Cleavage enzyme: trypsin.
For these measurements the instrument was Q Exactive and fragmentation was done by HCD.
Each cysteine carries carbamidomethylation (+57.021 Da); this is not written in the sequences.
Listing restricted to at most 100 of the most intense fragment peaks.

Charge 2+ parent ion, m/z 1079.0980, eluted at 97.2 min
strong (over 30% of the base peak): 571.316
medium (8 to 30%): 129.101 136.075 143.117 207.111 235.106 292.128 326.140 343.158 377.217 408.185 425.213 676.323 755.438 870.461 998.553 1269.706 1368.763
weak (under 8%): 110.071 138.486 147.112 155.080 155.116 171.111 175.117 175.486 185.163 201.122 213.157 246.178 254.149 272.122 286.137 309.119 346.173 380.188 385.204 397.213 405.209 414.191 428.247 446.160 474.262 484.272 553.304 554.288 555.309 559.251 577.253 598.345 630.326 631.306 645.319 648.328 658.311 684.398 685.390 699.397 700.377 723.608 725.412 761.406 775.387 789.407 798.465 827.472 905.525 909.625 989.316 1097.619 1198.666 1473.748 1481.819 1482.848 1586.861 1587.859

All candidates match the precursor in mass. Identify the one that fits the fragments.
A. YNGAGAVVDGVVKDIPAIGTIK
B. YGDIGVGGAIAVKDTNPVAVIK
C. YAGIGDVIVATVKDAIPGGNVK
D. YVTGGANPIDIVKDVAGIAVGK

Candidate C.

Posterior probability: 99%
What each peak is:
y1	147.112
y2	246.178
y5	474.262
y6	571.316
y7	684.398
y8	755.438
y9	870.461
y10	998.553
y11	1097.619
y12	1198.666
y13	1269.706
y14	1368.763
b2	235.106
b3	292.128
b4	405.209
b6	577.253
b7	676.323
b8	789.407
b16	1586.861
y1-H2O	129.101
y6-NH3	554.288
b6-H2O	559.251
b7-H2O	658.311
a2	207.111
a4	377.217
a7	648.328
int. GI-CO	143.117
int. PG	155.080
int. GI	171.111
int. VI-CO	185.163
int. TV	201.122
int. VI	213.157
int. GDV	272.122
int. IGD	286.137
int. PGGN	326.140
int. GIGD	343.158
int. IGDV	385.204
int. PGGNV	425.213
int. KDAI	428.247
imm(Y)	136.075
b16 13C	1587.859